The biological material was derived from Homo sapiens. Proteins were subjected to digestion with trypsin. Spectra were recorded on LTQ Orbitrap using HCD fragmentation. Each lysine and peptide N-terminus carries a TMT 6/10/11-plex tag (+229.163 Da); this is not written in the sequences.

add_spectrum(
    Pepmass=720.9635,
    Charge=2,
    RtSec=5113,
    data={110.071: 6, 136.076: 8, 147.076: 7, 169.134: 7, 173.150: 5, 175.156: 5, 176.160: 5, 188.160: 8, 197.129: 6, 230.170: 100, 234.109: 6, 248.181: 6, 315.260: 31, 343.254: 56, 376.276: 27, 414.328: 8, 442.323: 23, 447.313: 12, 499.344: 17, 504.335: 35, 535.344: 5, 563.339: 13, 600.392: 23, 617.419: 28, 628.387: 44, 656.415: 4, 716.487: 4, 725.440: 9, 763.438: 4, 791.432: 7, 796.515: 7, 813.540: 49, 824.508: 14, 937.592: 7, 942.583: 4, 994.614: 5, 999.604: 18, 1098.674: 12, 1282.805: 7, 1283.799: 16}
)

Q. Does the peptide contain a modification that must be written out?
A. Negative.

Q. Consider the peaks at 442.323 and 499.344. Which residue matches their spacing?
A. The difference is 57.021, which corresponds to glycine (G), residue mass 57.021.

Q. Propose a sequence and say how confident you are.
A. LVGEPVLGAK
Estimated confidence: 99%

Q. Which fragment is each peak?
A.
y1 376.276
y2 447.313
y3 504.335
y4 617.419
y5 716.487
y6 813.540
y7 942.583
y8 999.604
y9 1098.674
b1 343.254
b2 442.323
b3 499.344
b4 628.387
b5 725.440
b6 824.508
b7 937.592
b8 994.614
y4-17 600.392
y6-17 796.515
a1 315.260
a2 414.328
int(PV-28) 169.134
int(PV) 197.129
tag ion 230.170

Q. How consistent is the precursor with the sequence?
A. The calculated m/z is 720.9631, so the error is +0.5 ppm.

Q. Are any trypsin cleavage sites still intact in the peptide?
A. No.